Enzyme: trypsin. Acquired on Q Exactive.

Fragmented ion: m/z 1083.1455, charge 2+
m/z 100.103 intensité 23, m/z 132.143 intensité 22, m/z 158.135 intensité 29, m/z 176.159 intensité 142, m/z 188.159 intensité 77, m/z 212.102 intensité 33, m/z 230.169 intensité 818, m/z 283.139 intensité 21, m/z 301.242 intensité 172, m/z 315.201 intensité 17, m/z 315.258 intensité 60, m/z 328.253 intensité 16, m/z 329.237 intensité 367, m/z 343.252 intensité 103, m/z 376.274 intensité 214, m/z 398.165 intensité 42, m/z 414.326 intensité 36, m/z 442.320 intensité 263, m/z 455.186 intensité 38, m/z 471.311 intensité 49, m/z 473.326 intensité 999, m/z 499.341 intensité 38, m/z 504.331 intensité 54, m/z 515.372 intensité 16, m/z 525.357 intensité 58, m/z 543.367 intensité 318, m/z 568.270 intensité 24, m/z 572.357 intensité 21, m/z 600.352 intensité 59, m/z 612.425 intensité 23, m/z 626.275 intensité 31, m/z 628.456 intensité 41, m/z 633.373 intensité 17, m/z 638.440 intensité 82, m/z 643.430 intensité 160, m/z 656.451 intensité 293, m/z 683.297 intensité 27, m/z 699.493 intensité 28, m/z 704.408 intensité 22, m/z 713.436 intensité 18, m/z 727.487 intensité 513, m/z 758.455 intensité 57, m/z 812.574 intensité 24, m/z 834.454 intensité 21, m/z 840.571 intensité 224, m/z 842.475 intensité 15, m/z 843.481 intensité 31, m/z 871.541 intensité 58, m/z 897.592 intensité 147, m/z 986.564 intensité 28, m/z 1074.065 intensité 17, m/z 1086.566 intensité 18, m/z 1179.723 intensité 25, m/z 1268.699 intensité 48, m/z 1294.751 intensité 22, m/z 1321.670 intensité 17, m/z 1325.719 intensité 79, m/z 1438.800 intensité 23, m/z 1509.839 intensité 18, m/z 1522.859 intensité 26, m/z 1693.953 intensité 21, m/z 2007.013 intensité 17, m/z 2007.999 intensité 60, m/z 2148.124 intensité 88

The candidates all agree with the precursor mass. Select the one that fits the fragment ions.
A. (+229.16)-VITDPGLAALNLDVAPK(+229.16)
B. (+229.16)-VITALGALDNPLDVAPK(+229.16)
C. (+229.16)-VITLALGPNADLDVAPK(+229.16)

Answer: C
The number of matched b and y ions is 10 for A, 12 for B and 20 for C.

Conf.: 99%
Peak assignments:
mz,ion
473.33,y2
230.17,intact tag
727.49,b5
329.24,b1
543.37,b3
656.45,b4
442.32,b2
840.57,b6
376.27,y1
301.24,a1
643.43,y4
897.59,b7
638.44,b4-H2O
1325.72,y11
525.36,b3-H2O
871.54,y6
758.46,y5
1268.70,y10
398.17,internal PNAD
628.46,a4
414.33,a2
212.10,internal PN
626.28,internal PNADLD
699.49,a5
986.56,y7
1522.86,b13
1179.72,b10
812.57,a6
1438.80,y12
1294.75,b11
283.14,internal PNA
1509.84,y13
515.37,a3